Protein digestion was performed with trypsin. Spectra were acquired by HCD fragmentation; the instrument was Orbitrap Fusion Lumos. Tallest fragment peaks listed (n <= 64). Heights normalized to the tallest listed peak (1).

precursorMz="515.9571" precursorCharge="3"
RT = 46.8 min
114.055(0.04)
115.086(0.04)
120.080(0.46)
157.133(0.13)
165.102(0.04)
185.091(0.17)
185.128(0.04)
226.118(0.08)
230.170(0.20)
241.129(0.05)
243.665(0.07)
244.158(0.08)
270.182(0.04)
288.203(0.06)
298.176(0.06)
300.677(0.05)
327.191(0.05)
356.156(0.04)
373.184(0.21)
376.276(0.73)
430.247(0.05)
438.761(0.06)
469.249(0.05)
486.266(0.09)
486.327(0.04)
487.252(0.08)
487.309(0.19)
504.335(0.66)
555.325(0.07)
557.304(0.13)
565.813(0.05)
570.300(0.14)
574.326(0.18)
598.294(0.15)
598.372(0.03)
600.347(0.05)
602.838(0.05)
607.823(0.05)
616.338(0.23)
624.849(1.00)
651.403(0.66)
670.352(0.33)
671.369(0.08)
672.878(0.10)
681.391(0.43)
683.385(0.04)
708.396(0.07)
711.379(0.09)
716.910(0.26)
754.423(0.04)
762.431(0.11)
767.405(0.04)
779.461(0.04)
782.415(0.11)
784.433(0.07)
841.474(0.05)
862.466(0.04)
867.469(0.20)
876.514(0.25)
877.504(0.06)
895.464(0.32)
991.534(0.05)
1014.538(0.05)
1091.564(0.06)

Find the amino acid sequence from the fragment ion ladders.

Given a precursor m/z of 515.9571 and a charge of 3+, the neutral mass equals 1544.849 Da.

Reading the y ions from the C-terminus, with water plus a proton (19.018) as the start:
y1 376.276: +357.258 = K(+229.16)
y2 504.335: +128.059 = Q
y3 651.403: +147.068 = F
y4 779.461: +128.058 = Q
y5 876.514: +97.053 = P
y6 991.534: +115.020 = D
Gap from the last y ion to MH+: 554.32 = a stretch of undetermined residues

Here is the b series, read from the N-terminus and starting from a proton (1.007):
b1 114.055: +113.048 = A with the terminal +42.01
b2 185.091: +71.036 = A
b3 298.176: +113.085 = L/I
b5 555.325: +257.149 = tentatively R + T, order unknown
b6 670.352: +115.027 = D
b7 767.405: +97.053 = P
b8 895.464: +128.059 = Q
End of the b ladder to MH+ - H2O: 632.38 = a stretch of undetermined residues

The steps fix [+42.0106]-AAL(257.149 Da)DPQFQK[+229.1629], where a mass stands for residues that they leave open. Each L may be isoleucine.

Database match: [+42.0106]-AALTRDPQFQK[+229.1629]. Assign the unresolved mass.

The gap of 257.149 is TR, calculated 257.149.
Calculated mass 1544.851 Da; observed 1544.849 Da.

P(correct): 0.99
Peak assignments:
376.276  y1
504.335  y2
651.403  y3
779.461  y4
876.514  y5
438.761  y5^2+
991.534  y6
574.326  y7^2+
624.849  y8^2+
681.391  y9^2+
716.910  y10^2+
114.055  b1
185.091  b2
298.176  b3
555.325  b5
670.352  b6
767.405  b7
895.464  b8
486.327  y2-H2O
487.309  y2-NH3
244.158  y2-NH3^2+
762.431  y4-NH3
430.247  y5-NH3^2+
565.813  y7-NH3^2+
616.338  y8-NH3^2+
672.878  y9-NH3^2+
708.396  y10-NH3^2+
270.182  a3
867.469  a8
157.133  int AL-CO
185.128  int AL
226.118  int PQ
373.184  int TRD
486.266  int LTRD
120.080  imm. F
230.170  cleaved tag